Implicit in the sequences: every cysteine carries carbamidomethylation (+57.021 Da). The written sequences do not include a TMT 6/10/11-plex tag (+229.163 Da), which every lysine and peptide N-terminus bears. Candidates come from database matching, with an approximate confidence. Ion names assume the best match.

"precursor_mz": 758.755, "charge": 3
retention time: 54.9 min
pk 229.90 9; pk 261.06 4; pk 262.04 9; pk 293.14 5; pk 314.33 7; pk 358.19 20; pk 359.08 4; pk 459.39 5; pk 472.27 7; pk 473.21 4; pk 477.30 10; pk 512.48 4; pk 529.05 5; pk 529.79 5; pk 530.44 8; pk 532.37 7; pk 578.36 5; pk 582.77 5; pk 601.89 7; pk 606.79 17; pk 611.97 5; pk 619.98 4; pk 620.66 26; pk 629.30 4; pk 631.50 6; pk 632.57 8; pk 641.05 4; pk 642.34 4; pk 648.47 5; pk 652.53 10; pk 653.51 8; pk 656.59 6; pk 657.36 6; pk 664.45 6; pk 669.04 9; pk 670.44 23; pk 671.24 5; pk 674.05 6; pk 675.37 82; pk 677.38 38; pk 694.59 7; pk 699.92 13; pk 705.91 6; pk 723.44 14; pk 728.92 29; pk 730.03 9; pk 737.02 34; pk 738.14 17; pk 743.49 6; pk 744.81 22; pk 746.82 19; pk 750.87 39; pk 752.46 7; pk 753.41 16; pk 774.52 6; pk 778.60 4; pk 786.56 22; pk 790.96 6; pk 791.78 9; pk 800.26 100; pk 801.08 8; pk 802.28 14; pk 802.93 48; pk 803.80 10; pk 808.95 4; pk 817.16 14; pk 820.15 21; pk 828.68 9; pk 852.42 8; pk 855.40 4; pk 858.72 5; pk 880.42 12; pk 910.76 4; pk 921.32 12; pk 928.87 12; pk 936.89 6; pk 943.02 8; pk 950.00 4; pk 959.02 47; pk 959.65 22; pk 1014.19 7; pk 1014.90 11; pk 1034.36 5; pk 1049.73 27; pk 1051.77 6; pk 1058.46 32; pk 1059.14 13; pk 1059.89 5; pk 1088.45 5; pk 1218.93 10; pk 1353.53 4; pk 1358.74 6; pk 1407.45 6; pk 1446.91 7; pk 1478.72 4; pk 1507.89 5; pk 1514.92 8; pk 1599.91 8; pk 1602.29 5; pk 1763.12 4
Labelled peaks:
y2 +TK: 477.30
y3 +T: 578.36
y4 +P: 675.37
y5 +V: 774.52
y6 +F: 921.32
y10++: 705.91
y11 +P: 1507.89
y12++ +P: 802.93
y14++ +SQ: 910.76
y15++ +P: 959.02
b1 +Q: 358.19
b4 +PSQ: 670.44
b9++: 620.66
b10 +I: 1353.53
b10++: 677.38
b11++ +F: 750.87
b12 +V: 1599.91
b12++: 800.26
y2-H2O: 459.39
b1 isotope: 359.08
Leading candidate: QPSQPPPQEIFVPTTK and a sodium ion in place of a proton (+21.982 Da), position not fixed by the fragments
Confidence in the match: fairly confident
Taxon: Homo sapiens; Measured neutral mass: 2273.243 Da

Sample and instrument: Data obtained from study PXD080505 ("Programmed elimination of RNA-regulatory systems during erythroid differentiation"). Species in the dataset: Homo sapiens and Mus musculus. Experimental condition: material: sorted blood reticulocytes; method: TMT multiplexed, SPS-MS3 with FAIMS; fraction: BPRP fraction 05. Proteins were proteolysed with trypsin. The peptide ions were fragmented by CID. Expect fragment mass errors of up to 0.5 m/z.